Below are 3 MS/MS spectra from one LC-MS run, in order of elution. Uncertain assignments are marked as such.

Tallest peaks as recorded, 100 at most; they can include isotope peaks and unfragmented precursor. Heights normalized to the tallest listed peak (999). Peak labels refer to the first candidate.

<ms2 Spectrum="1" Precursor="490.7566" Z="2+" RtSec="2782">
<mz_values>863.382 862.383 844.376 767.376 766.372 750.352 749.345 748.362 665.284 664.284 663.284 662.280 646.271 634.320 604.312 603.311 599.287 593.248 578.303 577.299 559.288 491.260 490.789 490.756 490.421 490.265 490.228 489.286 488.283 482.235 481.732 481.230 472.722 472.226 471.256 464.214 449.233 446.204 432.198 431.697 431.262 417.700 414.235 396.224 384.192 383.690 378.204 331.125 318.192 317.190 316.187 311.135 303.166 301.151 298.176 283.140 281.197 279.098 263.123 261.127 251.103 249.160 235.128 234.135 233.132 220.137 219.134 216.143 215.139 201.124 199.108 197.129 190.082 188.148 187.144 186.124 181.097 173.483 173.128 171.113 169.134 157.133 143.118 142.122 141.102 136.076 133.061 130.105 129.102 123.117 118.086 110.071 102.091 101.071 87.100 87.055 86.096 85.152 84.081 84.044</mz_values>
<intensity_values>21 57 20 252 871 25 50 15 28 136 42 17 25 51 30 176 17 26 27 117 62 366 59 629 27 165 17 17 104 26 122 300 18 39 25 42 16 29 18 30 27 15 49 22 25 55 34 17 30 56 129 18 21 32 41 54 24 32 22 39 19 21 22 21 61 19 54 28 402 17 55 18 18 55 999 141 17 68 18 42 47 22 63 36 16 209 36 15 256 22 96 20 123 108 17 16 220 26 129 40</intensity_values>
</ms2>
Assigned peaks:
mz,ion
84.081,immonium K-NH3
86.096,immonium L/I
87.055,immonium N
87.100,immonium L/I iso1
133.061,y1
136.076,immonium Y
143.118,LG-CO internal
171.113,LG internal
186.124,GK internal
187.144,a2
188.148,a2 iso1
190.082,y2
197.129,b2-H2O
215.139,b2
216.143,b2 iso1
251.103,YD-CO internal
279.098,YD internal
301.151,DGK internal
303.166,y3
378.204,b3
383.690,y7++
384.192,y7++ iso1
414.235,y4-NH3
431.262,y4
464.214,YDGK internal
471.256,y5-NH3
488.283,y5
489.286,y5 iso1
490.756,prec++
491.260,prec++ iso1
603.311,y6
604.312,y6 iso1
748.362,y7-H2O
749.345,y7-NH3
750.352,y7-NH3 iso1
766.372,y7
767.376,y7 iso1
Candidate peptides: {"TLYDGKLGN": 0.99}
PTMs: none
Chemical formula: C43H69N11O15
Monoisotopic mass: 979.4975 Da
Intensity explained: 62%
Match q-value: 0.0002
Species: Homo sapiens

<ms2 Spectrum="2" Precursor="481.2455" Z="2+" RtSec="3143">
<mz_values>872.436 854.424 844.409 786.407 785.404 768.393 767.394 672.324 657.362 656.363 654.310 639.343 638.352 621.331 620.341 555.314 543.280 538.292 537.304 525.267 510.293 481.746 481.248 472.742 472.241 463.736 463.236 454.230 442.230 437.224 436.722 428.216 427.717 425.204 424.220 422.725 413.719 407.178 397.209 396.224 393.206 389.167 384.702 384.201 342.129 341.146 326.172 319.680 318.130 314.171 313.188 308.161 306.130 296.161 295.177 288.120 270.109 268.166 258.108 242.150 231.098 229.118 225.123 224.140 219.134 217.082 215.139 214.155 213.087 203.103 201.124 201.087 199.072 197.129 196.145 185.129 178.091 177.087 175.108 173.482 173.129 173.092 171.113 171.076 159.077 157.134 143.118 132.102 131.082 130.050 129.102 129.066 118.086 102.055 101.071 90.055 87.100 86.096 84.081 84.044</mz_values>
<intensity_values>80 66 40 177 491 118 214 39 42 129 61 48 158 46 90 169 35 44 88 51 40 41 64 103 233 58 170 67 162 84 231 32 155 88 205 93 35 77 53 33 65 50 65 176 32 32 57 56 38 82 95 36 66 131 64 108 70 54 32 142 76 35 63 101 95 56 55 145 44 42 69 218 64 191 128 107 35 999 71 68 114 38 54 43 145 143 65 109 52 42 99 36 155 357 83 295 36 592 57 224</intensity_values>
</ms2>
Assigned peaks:
mz,ion
84.044,immonium E-H2O
86.096,immonium L/I
87.100,immonium L/I iso1
90.055,y1
101.071,a1
102.055,immonium E
157.134,LA-CO internal
159.077,y2-H2O
173.092,AE-CO internal
177.087,y2
178.091,y2 iso1
185.129,LA internal
197.129,IT-H2O internal
199.072,ES-H2O internal
201.087,AE internal
203.103,TE-CO internal
213.087,TE-H2O internal
214.155,a2
215.139,IT internal
217.082,ES internal
224.140,b2-H2O
225.123,b2-NH3
231.098,TE internal
242.150,b2
288.120,y3-H2O
295.177,b3-H2O
296.161,b3-NH3
306.130,y3
313.188,b3
314.171,LAE internal
318.130,TES internal
389.167,y4-H2O
407.178,y4
424.220,b4-H2O
425.204,b4-NH3
442.230,b4
472.241,prec-H2O++
472.742,prec-H2O++ iso1
481.248,prec++
481.746,prec++ iso1
537.304,b5-H2O
538.292,b5-NH3
555.314,b5
638.352,b6-H2O
656.363,b6
657.362,b6 iso1
767.394,b7-H2O
768.393,b7-H2O iso1
785.404,b7
786.407,b7 iso1
854.424,b8-H2O
872.436,b8
Candidate peptides: {"QLAEITESA": 0.99}
PTMs: none
Chemical formula: C40H68N10O17
Monoisotopic mass: 960.4764 Da
Intensity explained: 69%
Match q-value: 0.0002
Species: Homo sapiens

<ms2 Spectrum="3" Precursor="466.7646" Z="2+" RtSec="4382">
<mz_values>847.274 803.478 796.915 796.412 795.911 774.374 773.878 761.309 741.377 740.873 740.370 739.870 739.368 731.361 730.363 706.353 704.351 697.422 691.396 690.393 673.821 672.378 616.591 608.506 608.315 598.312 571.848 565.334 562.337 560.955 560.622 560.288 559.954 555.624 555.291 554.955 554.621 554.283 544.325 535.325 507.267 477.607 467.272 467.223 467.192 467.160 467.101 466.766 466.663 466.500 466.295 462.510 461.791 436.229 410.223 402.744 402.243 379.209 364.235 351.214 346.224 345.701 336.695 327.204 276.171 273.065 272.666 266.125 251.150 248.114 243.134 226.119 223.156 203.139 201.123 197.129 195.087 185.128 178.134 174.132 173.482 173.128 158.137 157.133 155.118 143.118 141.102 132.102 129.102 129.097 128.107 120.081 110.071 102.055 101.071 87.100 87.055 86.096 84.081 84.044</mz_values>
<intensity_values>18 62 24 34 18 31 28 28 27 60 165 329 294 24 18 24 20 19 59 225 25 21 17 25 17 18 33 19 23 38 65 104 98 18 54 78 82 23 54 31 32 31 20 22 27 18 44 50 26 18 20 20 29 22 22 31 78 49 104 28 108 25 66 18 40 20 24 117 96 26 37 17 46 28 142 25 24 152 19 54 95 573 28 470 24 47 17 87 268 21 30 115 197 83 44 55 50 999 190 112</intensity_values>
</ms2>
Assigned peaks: no assignments
Candidate peptides: none found

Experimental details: The sample was obtained from Homo sapiens. The study characterises the HLA class I immunopeptidome of an Ewing sarcoma cell line expressing HLA-A*02:01 to find presented epitopes of the tumour-associated antigen LOXHD1. Cells were analysed before and after interferon gamma exposure, and the eluted peptides were fractionated into pools before LC-MS. Sample details: run type: fraction series; strain: SK-N-MC expressing HLA-A*02:01; material: cells; health: Ewing sarcoma; treatment: interferon gamma; dose: 100 IU/mL; time: 24 h; extract: HLA class I peptides (bb7.2 immunoprecipitation); fraction: 3. The peptides were measured without protease digestion. Acquisition details: instrument Orbitrap Fusion, fragmentation HCD.